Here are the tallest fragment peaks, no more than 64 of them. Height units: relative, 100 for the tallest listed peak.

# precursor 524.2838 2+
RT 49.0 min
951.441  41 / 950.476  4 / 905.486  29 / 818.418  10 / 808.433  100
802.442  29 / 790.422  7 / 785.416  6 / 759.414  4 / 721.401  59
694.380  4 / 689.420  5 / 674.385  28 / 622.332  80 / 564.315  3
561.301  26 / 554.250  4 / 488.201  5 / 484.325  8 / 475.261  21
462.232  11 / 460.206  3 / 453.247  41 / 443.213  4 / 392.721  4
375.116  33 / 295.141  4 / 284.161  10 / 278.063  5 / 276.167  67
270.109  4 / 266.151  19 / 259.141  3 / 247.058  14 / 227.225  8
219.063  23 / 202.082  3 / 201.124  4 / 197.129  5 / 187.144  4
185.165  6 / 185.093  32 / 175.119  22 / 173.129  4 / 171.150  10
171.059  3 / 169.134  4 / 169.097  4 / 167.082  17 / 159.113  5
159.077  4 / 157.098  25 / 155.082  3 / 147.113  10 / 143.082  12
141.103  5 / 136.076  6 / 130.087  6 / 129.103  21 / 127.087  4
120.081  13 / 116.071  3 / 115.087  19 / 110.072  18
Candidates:
1) AAPSVFSNVR, almost certain, 99%
Theoretical neutral mass: 1046.5509 Da
Error: +2.1 ppm
Share of listed intensity explained: 52%
Bond coverage: 6 of 9
Protein: Musculoskeletal embryonic nuclear protein 1 (mustn1a, E7F422)
Position in protein: 50-59
Taxon: Danio rerio
Measured neutral mass: 1046.553 Da
Order not shown by the fragments: S7-V9
Annotated peaks:
m/z 115.09: a2
m/z 120.08: Imm-F
m/z 141.10: AP-CO internal
m/z 143.08: b2
m/z 157.10: PS-CO internal
m/z 167.08: PS-H2O internal
m/z 169.10: AP internal
m/z 175.12: y1
m/z 185.09: PS internal
m/z 202.08: SN internal
m/z 266.15: PSV-H2O internal
m/z 284.16: PSV internal
m/z 453.25: y8^2
m/z 475.26: y4
m/z 622.33: y5
m/z 721.40: y6
m/z 790.42: y7-H2O
m/z 808.43: y7
m/z 905.49: y8

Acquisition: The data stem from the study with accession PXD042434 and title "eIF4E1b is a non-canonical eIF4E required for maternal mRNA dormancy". Taxon: Danio rerio. Peptides were generated by digestion with trypsin. Fragmentation mode: HCD.